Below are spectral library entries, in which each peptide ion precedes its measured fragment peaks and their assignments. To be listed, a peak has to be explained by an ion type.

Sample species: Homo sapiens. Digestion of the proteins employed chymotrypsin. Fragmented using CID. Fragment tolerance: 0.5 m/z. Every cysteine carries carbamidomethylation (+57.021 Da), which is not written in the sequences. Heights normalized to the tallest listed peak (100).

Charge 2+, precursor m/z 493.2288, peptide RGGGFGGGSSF
- 166.15|12% [y1]
- 186.12|2% [a2]
- 197.09|3% [b2-NH3]
- 214.14|19% [b2]
- 235.09|2% [y2-H2O]
- 253.13|12% [y2 or b3-H2O]
- 300.22|3% [a4]
- 328.20|15% [b4]
- 379.20|5% [y4-H2O]
- 401.76|23% [b10-H2O++]
- 410.77|10% [b10++]
- 458.18|4% [b5-NH3]
- 475.30|100% [b5]
- 484.36|67% [parent-H2O++]
- 511.25|5% [y6]
- 532.26|4% [b6]
- 589.27|4% [b7]
- 646.24|7% [b8]
- 733.35|23% [b9]
- 734.35|5% [b9 isotope]
- 802.43|3% [b10-H2O]
- 820.36|37% [b10]
- 821.37|7% [b10 isotope]
Probability: 99%

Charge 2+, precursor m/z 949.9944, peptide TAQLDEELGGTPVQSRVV
- 460.32|13% [y4]
- 588.36|25% [y5]
- 769.41|7% [b7-H2O]
- 784.49|100% [y7]
- 785.50|13% [y7 isotope]
- 787.36|11% [b7]
- 842.09|14% [b16++]
- 864.11|15% [y16++]
- 882.59|51% [b17-H2O++ or b8-H2O]
- 885.52|16% [y8]
- 891.48|24% [b17++]
- 900.48|29% [b8]
- 901.48|6% [b8 isotope]
- 924.56|6% [y9-H2O]
- 941.06|11% [parent-H2O++]
- 942.53|16% [y9]
- 957.47|5% [b9]
- 981.61|9% [y10-H2O]
- 996.48|6% [b10-H2O]
- 999.58|58% [y10]
- 1000.60|11% [y10 isotope]
- 1014.53|8% [b10]
- 1097.53|34% [b11-H2O]
- 1112.68|19% [y11]
- 1113.67|6% [y11 isotope]
- 1115.52|49% [b11]
- 1116.61|9% [b11 isotope]
- 1241.71|8% [y12]
- 1293.67|11% [b13-H2O]
- 1311.67|12% [b13]
- 1370.77|8% [y13]
- 1421.65|6% [b14-H2O]
- 1439.70|8% [b14]
- 1485.73|6% [y14]
Probability: 99%

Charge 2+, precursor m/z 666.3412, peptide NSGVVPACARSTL
- 202.20|3% [b2]
- 259.12|6% [b3]
- 320.20|5% [y3]
- 330.16|7% [a4]
- 341.14|6% [b4-NH3]
- 358.16|21% [b4]
- 359.20|4% [b4 isotope]
- 439.26|7% [b5-H2O]
- 440.27|12% [b5-NH3]
- 457.28|38% [b5]
- 458.22|11% [b5 isotope]
- 536.34|3% [b6-H2O]
- 600.60|9% [y12-H2O++ or b12++]
- 608.44|5% [b7-NH3]
- 690.37|25% [y6-NH3]
- 707.38|3% [y6]
- 875.42|100% [y8]
- 876.44|66% [y8 isotope]
- 974.52|33% [y9]
- 975.51|25% [y9 isotope]
Probability: 99%

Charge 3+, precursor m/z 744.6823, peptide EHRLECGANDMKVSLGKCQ
- 307.18|11% [y2]
- 492.30|18% [y4]
- 525.92|38% [y9++]
- 591.94|15% [b10++]
- 605.19|11% [y5]
- 647.42|7% [b5-H2O]
- 656.22|7% [y17+++]
- 657.46|15% [b11++]
- 665.50|9% [b5]
- 692.34|38% [y6]
- 693.39|13% [y6 isotope]
- 696.36|39% [b18+++]
- 701.96|100% [y18+++]
- 721.58|16% [b12++]
- 738.86|19% [parent-H2O+++]
- 762.10|24% [b13-H2O++]
- 771.12|28% [b13++]
- 791.41|32% [y7]
- 792.48|11% [y7 isotope]
- 805.58|7% [b14-H2O++]
- 814.64|8% [b14++]
- 862.08|17% [b15-H2O++]
- 871.13|22% [b15++]
- 890.55|7% [b16-H2O++]
- 899.30|11% [b16++]
- 919.55|8% [y8]
- 963.78|58% [b17++]
- 1182.54|27% [b10]
- 1183.59|13% [b10 isotope]
Probability: 99%

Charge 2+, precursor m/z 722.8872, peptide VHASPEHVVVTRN
- 209.18|3% [a2]
- 220.19|7% [b2-NH3]
- 237.19|31% [b2]
- 290.25|6% [b3-H2O]
- 308.24|23% [b3]
- 377.25|6% [b4-H2O]
- 390.26|8% [y3]
- 395.29|17% [b4]
- 472.33|3% [y4-NH3]
- 489.33|15% [y4]
- 525.93|10% [y9++]
- 569.46|6% [y10++]
- 571.41|3% [y5-NH3]
- 588.43|22% [y5]
- 589.43|3% [y5 isotope]
- 595.85|12% [y11-H2O++]
- 604.86|24% [y11++]
- 621.37|8% [b6]
- 657.07|29% [b12++]
- 673.57|49% [y12++]
- 687.45|14% [y6]
- 713.89|22% [parent-H2O++]
- 758.41|7% [b7]
- 824.54|18% [y7]
- 825.53|3% [y7 isotope]
- 829.49|2% [a8]
- 857.48|19% [b8]
- 858.47|3% [b8 isotope]
- 936.58|3% [y8-NH3]
- 953.60|5% [y8]
- 956.54|19% [b9]
- 957.52|4% [b9 isotope]
- 1033.57|13% [y9-NH3]
- 1034.59|3% [y9-NH3 isotope]
- 1050.65|100% [y9]
- 1051.64|24% [y9 isotope]
- 1055.59|14% [b10]
- 1056.60|4% [b10 isotope]
- 1119.61|3% [y10-H2O]
- 1120.59|9% [y10-NH3]
- 1137.67|59% [y10]
- 1190.71|6% [y11-H2O]
- 1191.67|15% [y11-NH3]
- 1192.64|4% [y11-NH3 isotope]
- 1208.71|82% [y11]
- 1209.72|23% [y11 isotope]
Probability: 99%